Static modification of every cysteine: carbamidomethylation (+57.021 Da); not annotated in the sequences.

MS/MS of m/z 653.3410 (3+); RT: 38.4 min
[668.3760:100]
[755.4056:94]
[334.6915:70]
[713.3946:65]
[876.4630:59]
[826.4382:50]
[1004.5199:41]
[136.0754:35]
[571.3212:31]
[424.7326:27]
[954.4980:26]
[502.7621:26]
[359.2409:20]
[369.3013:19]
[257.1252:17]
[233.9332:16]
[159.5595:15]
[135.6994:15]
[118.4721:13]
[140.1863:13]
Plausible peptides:
1. TQRVDLYQQASPPDALR, probability 99%
Formula: C84H136N26O28
Calculated monoisotopic mass: 1957.0017 Da
Precursor mass error: -0.3 ppm
Matched intensity: 84%
Bonds covered: 8 of 16
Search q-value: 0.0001
Precursor neutral mass: 1957.001 Da
Stretches of unproven order: T1-L6, P13-D14, A15-R17
Annotation:
[668.3760:100] y6
[755.4056:94] y7
[334.6915:70] y6++
[713.3946:65] b6
[876.4630:59] b7
[826.4382:50] y8
[1004.5199:41] b8
[136.0754:35] imm Y
[571.3212:31] y5
[424.7326:27] unassigned
[954.4980:26] y9
[502.7621:26] b8++
[359.2409:20] y3
[369.3013:19] unassigned
[257.1252:17] int(QQ)
[233.9332:16] unassigned
[159.5595:15] unassigned
[135.6994:15] unassigned
[118.4721:13] unassigned
[140.1863:13] unassigned

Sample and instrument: Sample from Homo sapiens. Sample conditions: strain: HAP1; material: cells; genotype: ADO knockout, transfected with JUNB-FLAG plasmid; health: chronic myelogenous leukemia derived cell line; treatment: non-targeting control siRNA; dose: 25 nM siRNA; medium: IMDM; extract: JUNB-FLAG immunoprecipitation (Flag-Trap), Arg-C digest. Tandem mass spectra were obtained on Orbitrap Eclipse by means of HCD fragmentation.